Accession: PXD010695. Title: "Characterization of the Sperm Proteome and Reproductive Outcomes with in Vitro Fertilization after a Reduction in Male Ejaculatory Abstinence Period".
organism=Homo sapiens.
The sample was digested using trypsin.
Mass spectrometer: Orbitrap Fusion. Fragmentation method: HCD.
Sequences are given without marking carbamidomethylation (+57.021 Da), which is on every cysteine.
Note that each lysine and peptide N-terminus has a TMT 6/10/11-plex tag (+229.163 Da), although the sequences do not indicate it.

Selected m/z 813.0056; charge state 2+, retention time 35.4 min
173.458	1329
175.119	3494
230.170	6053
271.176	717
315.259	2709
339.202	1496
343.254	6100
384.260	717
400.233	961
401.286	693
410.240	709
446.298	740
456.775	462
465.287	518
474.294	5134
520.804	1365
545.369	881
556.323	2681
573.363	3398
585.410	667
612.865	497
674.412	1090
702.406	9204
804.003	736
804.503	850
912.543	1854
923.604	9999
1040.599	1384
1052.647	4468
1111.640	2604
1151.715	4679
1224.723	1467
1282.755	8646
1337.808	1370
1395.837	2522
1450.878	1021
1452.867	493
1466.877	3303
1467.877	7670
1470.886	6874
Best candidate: LMVEPLQAILIR - 0.99
Formula: C72[13C]4H134N17[15N]O18S; Calculated monoisotopic mass: 1623.9949 Da; Precursor mass error: +1.1 ppm; Share of listed intensity explained: 74%; Backbone bonds with an ion: 10 of 11; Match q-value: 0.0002; From protein: Cullin-2 (CUL2, Q13617); Residues: 150-161; Neutral mass: 1623.997 Da; Order taken from the database: P5-L6
Marked peaks:
ion	m/z
y1	175.119
tag ion	230.170
y2-NH3	271.176
a1	315.259
int(PLQ)	339.202
b1	343.254
y3-NH3	384.260
y3	401.286
int(PLQA)	410.240
a2	446.298
b2	474.294
a3	545.369
b3	573.363
y5	585.410
a4	674.412
b4	702.406
prec-H2O 2+	804.003
prec-H2O 2+ iso1	804.503
b6	912.543
y8	923.604
b7	1040.599
y9	1052.647
b8	1111.640
y10	1151.715
b9	1224.723
y11	1282.755
b10	1337.808
b11	1450.878